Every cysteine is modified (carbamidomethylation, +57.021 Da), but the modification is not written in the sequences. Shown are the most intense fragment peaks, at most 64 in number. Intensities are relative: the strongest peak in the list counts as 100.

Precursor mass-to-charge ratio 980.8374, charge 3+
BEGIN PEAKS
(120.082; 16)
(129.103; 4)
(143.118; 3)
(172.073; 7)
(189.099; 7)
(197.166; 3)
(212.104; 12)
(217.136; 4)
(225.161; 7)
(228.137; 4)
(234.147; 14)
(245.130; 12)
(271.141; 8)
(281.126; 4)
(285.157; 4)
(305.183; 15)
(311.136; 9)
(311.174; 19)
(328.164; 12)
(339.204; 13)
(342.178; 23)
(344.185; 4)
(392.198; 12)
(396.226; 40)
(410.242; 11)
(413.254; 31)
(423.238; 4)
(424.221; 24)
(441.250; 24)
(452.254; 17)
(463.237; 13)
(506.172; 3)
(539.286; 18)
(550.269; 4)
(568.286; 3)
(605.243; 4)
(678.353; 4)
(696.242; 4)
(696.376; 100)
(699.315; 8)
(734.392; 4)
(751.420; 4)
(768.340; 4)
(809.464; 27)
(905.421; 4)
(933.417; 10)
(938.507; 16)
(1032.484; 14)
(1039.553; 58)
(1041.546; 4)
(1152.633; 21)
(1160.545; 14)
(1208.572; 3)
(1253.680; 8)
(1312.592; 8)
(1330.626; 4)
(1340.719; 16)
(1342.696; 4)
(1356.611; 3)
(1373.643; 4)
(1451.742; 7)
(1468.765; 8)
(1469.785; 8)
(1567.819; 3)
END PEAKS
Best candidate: GLNGVPNVVECSFVQSTITELPFFASK
Reliability: 99%
PTMs: only the fixed ones
Molecular formula: C133H206N32O41S
Calculated monoisotopic mass: 2939.4739 Da
Explained intensity: 82%
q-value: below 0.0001
Order taken from the database: G1-N3, P6-V8, V9-F13, P22-F23, S26-K27
Fragment annotation:
BEGIN PEAKS
(120.082; 16) immonium F
(129.103; 4) y1-H2O
(143.118; 3) a2
(172.073; 7) NG internal
(189.099; 7) ?
(197.166; 3) ?
(212.104; 12) PN internal
(217.136; 4) PF-CO internal
(225.161; 7) ?
(228.137; 4) LN internal
(234.147; 14) y2
(245.130; 12) PF internal
(271.141; 8) NGV internal
(281.126; 4) ?
(285.157; 4) b3
(305.183; 15) y3
(311.136; 9) ?
(311.174; 19) VPN internal
(328.164; 12) ?
(339.204; 13) ?
(342.178; 23) b4
(344.185; 4) ITE internal
(392.198; 12) PFF internal
(396.226; 40) y7-H2O^2
(410.242; 11) VPNV internal
(413.254; 31) a5
(423.238; 4) b5-H2O
(424.221; 24) b5-NH3
(441.250; 24) b5
(452.254; 17) y4
(463.237; 13) PFFA internal
(506.172; 3) ?
(539.286; 18) PNVVE internal
(550.269; 4) PFFAS internal
(568.286; 3) ?
(605.243; 4) ?
(678.353; 4) y6-H2O
(696.242; 4) ?
(696.376; 100) y6
(699.315; 8) PNVVEC internal
(734.392; 4) b8-NH3
(751.420; 4) b8
(768.340; 4) ?
(809.464; 27) y7
(905.421; 4) ?
(933.417; 10) ?
(938.507; 16) y8
(1032.484; 14) ?
(1039.553; 58) y9
(1041.546; 4) ?
(1152.633; 21) y10
(1160.545; 14) ?
(1208.572; 3) b12-H2O
(1253.680; 8) y11
(1312.592; 8) ?
(1330.626; 4) ?
(1340.719; 16) y12
(1342.696; 4) ?
(1356.611; 3) b13-NH3
(1373.643; 4) b13
(1451.742; 7) y13-NH3
(1468.765; 8) y13
(1469.785; 8) ?
(1567.819; 3) y14
END PEAKS

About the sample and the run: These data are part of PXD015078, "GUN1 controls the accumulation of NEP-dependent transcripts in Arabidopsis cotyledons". The biological material was derived from Arabidopsis thaliana. Recorded for this sample: strain: Col-0; genotype: wild type; material: seedlings (cotyledons); treatment: lincomycin; time: 6 days after sowing; extract: soluble protein fraction. Cleavage enzyme: trypsin. The mass spectrometer used for acquisition was Q Exactive.